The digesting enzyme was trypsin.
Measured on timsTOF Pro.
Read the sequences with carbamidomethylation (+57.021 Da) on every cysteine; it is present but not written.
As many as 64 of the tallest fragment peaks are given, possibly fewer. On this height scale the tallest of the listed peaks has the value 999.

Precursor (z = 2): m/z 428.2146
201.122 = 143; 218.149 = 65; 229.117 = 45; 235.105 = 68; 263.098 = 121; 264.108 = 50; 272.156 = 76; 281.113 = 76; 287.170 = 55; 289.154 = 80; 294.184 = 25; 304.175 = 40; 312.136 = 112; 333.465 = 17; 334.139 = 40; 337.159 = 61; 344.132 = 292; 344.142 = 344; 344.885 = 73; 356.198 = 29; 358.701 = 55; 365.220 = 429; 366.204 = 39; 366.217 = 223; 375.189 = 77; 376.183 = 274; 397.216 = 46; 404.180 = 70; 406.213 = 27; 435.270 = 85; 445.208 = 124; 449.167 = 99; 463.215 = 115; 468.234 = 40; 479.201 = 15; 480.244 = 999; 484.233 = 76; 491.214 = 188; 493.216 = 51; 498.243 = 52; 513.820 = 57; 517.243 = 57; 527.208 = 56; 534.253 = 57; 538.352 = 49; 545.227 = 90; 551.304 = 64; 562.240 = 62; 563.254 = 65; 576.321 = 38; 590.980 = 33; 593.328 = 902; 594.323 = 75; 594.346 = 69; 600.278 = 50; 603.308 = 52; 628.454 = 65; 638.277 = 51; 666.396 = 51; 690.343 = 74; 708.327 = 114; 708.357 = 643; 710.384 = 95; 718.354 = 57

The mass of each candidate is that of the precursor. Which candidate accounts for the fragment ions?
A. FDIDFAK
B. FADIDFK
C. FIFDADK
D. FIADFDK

A = FDIDFAK. For the b and y ions, the match counts are 9 for A, 4 for B, 1 for C and 1 for D.

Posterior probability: 0.99
Labelled peaks: y2-NH3 (201.122); y2 (218.149); internal DI (229.117); a2 (235.105); b2 (263.098); internal DFA (334.139); internal DID (344.142); y3 (365.220); b3 (376.183); y4-NH3 (463.215); y4 (480.244); b4 (491.214); y5 (593.328); b5 (638.277); y6-H2O (690.343); y6 (708.357)